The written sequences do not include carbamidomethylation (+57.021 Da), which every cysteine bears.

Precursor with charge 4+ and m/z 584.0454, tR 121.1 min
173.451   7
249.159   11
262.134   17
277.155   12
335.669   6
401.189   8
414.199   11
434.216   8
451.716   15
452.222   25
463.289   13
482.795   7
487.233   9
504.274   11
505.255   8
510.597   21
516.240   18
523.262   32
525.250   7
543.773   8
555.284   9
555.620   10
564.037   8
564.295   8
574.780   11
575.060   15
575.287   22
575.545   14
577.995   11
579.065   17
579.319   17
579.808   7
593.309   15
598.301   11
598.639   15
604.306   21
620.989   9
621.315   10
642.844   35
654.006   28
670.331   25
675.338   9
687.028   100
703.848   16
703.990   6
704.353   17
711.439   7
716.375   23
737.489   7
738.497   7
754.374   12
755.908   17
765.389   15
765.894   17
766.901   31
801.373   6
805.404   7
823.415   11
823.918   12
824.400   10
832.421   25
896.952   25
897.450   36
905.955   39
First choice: HINSAFMTFVVLDKDDQPQK
ID confidence: highly likely
Other candidates: none in contention
Formula: C104H161N27O32S
Precursor mass error: +0.1 ppm
Cleavages seen: 9 of 19
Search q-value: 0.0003
Source protein: Acyl-coenzyme A thioesterase 11 (Acot11, Q8VHQ9)
Species: Mus musculus
Measured neutral mass: 2332.152 Da
Stretches of unproven order: H1-S4, D13-K20
Peak assignments:
m/z 487.233: y8++
m/z 543.773: y9++ +L
m/z 593.309: y10++ +V
m/z 642.844: y11++ +V
m/z 716.375: y12++ +F
m/z 766.901: y13++ +T
m/z 832.421: y14++ +M
m/z 555.284: y14+++
m/z 905.955: y15++ +F
m/z 604.306: y15+++
m/z 452.222: b4
m/z 523.262: b5 +A
m/z 262.134: b5++
m/z 670.331: b6 +F
m/z 335.669: b6++
m/z 801.373: b7 +M
m/z 401.189: b7++
m/z 451.716: b8++ +T
m/z 525.250: b9++ +F
m/z 574.780: b10++ +V
m/z 823.415: y14-H2O++
m/z 896.952: y15-H2O++
m/z 897.450: y15-NH3++
m/z 434.216: b4-H2O
m/z 505.255: b5-H2O
m/z 516.240: b9-H2O++
m/z 555.620: y14+++ M+1
m/z 823.918: y14-H2O++ M+1

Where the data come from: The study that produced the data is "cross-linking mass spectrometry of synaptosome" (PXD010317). Source organism: Mus musculus. Synaptosomes/microsomes isolated by sucrose-gradient centrifugation, cross-linked with 1 mM DSSO, reduced, alkylated, Lys-C/trypsin digested, SCX fractionated; C18 reversed-phase LC on Orbitrap with CID-MS2-MS3-ETD-MS2 acquisition. Sample conditions: run type: fraction series; strain: C57BL/6; material: hippocampus; extract: synaptosome fraction; treatment: DSSO cross-linking; fraction: SCX fraction 19. The proteins had been digested by trypsin. Fragmentation was carried out by CID, with LTQ Orbitrap Elite as the instrument.